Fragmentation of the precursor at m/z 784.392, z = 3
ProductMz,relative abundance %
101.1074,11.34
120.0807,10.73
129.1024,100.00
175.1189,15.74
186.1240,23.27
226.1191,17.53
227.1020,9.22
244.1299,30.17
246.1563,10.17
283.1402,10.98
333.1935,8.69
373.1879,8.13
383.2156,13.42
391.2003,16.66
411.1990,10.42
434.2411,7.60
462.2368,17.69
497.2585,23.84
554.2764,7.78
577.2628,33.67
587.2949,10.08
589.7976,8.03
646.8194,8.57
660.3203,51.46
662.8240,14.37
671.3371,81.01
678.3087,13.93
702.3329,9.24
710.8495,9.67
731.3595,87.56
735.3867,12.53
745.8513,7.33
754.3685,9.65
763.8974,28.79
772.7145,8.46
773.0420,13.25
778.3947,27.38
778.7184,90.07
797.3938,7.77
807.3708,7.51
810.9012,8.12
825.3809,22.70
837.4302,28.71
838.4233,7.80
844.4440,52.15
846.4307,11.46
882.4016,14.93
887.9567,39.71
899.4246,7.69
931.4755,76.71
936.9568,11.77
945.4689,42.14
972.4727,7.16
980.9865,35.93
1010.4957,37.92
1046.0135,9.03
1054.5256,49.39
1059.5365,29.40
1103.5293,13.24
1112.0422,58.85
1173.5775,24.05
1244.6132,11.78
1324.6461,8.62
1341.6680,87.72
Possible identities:
* KDFADTFGKPANQSLAYNHAR (0.99)
Modified residues: none
Explained intensity: 91%
Neutral mass: 2350.154 Da
Interpreted peaks: 778.7184 -> precursor-NH3+++, 1341.6680 -> y12+, 731.3595 -> y6+, 671.3371 -> y12++, 931.4755 -> y8+, 1112.0422 -> y20++, 844.4440 -> y7+, 660.3203 -> y5+, 1054.5256 -> y19++, 945.4689 -> y17++, 887.9567 -> y16++, 1010.4957 -> b9+, 980.9865 -> y18++, 577.2628 -> b5+, 244.1299 -> b2+, 1059.5365 -> y9+, 763.8974 -> y14++, 837.4302 -> y15++, 778.3947 -> precursor-H2O+++, 1173.5775 -> y10+, 497.2585 -> y4+, 186.1240 -> internal-GK, 825.3809 -> b7+, 462.2368 -> b4+, 226.1191 -> b2-H2O+, 391.2003 -> b3+, 175.1189 -> y1+, 882.4016 -> b8+, 662.8240 -> y12-NH3++, 678.3087 -> b6+, 383.2156 -> y3+, 1103.5293 -> y20-NH3++, 735.3867 -> y13++, 1244.6132 -> y11+, 936.9568 -> y17-NH3++, 846.4307 -> b16++, 101.1074 -> a1+, 283.1402 -> internal-PAN, 120.0807 -> F immonium, 411.1990 -> internal-PANQ, 246.1563 -> y2+, 587.2949 -> y10++, 710.8495 -> b13++, 754.3685 -> b14++, 702.3329 -> b13-NH3++, 227.1020 -> b2-NH3+, 1046.0135 -> y19-NH3++, 333.1935 -> internal-FGK, 1324.6461 -> y12-NH3+, 646.8194 -> b12++, 373.1879 -> b3-H2O+, 810.9012 -> b15++, 589.7976 -> b11++, 554.2764 -> b10++, 434.2411 -> a4+, 807.3708 -> b7-H2O+, 745.8513 -> b14-NH3++, 972.4727 -> y18-NH3++

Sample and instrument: The study's record names Nitratidesulfovibrio vulgaris str. Hildenborough and Methanococcus maripaludis S2. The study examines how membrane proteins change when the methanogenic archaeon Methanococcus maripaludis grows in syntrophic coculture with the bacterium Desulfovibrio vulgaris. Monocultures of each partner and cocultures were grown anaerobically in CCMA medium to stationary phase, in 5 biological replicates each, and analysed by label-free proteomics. Enzyme: trypsin. Spectra were recorded on Orbitrap Exploris 480 using HCD fragmentation.